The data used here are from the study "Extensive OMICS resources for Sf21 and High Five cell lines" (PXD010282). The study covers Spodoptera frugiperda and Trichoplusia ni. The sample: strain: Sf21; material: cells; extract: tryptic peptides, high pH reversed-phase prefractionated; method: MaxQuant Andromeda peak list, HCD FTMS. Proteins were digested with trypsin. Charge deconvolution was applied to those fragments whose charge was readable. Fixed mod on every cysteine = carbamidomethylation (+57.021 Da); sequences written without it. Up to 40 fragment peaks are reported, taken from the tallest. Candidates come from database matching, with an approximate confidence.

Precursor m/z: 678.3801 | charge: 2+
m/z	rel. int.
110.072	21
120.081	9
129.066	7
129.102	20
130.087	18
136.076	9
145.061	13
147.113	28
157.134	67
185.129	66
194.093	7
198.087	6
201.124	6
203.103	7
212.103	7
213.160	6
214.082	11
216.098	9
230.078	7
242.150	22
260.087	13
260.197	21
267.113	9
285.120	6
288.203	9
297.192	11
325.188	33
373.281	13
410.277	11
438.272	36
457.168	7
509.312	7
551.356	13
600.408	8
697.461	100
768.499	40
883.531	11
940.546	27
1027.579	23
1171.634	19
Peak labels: y1 = 147.11; y2 = 260.20; y3 = 373.28; y6 = 600.41; y7 = 697.46; y8 = 768.50; y9 = 883.53; y10 = 940.55; y11 = 1027.58; y13 = 1171.63; b2 = 185.13; b3 = 242.15; y1-H2O = 129.10; y1-NH3 = 130.09; a2 = 157.13; int(AG) = 129.07; int(GS) = 145.06; int(AGS-H2O) = 198.09; int(PGG) = 212.10; int(AGS) = 216.10; int(SGD) = 260.09; int(PGGL) = 325.19; int(PGGLI) = 438.27; int(PGGLII) = 551.36
Assignment: LAGSSGDAPGGLIIK
ID confidence: 99%
Could also be: nothing close
Mods: none; Calculated monoisotopic mass: 1354.7456 Da; Precursor mass error: +0.0 ppm; Share of listed intensity explained: 81%; Cleavages seen: 11 of 14; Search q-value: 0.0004; Order not fixed by the main ion series: L1-A2, G10-L12